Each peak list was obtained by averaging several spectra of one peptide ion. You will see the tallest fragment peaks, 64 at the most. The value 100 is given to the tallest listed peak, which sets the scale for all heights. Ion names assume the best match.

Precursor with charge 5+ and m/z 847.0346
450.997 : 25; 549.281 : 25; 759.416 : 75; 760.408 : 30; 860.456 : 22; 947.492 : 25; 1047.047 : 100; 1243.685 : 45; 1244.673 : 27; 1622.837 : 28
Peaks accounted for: 549.281 = y4+ | 759.416 = y6+ +PI | 860.456 = y7+ +T | 947.492 = y8+ +S | 760.408 = b15-H2O++
ID: MLPNNKPTATTVTAPVTVPTASTTEPTVSSTSTSTPISTWR
Conf.: possible

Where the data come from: Sample source (organism): Escherichia coli. Fragmentation used: HCD.